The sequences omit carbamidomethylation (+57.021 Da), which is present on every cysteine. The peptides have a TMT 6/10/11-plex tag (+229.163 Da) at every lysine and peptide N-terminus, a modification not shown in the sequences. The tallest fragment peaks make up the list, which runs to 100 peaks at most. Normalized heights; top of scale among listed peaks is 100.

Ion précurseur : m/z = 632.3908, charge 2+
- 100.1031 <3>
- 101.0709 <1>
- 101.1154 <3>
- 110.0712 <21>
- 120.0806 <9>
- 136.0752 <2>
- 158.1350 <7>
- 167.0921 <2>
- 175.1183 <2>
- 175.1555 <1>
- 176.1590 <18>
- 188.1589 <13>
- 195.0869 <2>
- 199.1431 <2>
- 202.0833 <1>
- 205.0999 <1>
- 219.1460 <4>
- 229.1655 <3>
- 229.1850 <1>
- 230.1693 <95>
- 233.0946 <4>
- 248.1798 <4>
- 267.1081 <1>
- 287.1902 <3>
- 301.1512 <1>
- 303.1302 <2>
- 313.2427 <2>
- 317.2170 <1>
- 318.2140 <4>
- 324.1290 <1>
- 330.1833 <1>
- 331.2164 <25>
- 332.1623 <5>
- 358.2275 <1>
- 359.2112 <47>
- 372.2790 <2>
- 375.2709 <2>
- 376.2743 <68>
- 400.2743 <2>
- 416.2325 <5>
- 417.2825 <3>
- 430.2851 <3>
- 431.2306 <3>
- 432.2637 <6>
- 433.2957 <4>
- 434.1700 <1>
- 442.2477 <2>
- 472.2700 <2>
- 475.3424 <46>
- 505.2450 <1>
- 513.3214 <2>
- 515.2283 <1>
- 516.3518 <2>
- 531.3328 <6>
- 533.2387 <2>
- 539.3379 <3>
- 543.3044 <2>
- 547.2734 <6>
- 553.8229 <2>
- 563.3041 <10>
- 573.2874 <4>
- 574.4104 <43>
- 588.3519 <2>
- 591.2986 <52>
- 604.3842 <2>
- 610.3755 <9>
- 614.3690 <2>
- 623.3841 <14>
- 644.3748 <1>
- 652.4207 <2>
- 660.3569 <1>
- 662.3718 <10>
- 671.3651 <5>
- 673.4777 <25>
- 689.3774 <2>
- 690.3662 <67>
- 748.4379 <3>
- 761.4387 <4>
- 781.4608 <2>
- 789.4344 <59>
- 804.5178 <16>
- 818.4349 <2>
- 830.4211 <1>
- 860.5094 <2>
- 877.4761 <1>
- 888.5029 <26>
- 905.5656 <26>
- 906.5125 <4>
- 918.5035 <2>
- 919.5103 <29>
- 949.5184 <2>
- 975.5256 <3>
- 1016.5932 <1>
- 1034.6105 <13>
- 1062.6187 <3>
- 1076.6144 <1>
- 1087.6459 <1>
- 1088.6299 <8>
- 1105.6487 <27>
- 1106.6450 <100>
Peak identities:
ion	m/z
y1	376.27
y2	475.34
y3	574.41
y4	673.48
y5	804.52
y6	905.57
b1	359.21
b3	591.30
b4	690.37
b5	789.43
b6	888.50
b2-H2O	442.25
b3-H2O	573.29
a1	331.22
a2	432.26
a3	563.30
a4	662.37
a5	761.44
a6	860.51
parent-H2O²⁺	623.38
VV internal	199.14
TM-CO internal	205.10
TM internal	233.09
MVV internal	330.18
TMV internal	332.16
TMVV internal	431.23
cleaved tag	230.17
Proposed peptides: {"ETMVVVK": 0.99}
Formula: C51[13C]8H104N10[15N]2O15S
Precursor error: -0.3 ppm
From protein: Tyrosine-protein kinase receptor (NEMVEDRAFT_v1g229403, A7S4Y9)
Species: Nematostella vectensis

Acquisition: Derived from Nematostella vectensis. Conditions of this sample: material: decellularized mesoglea (extracellular matrix). The proteins underwent trypsin digestion. Instrument used: Q Exactive.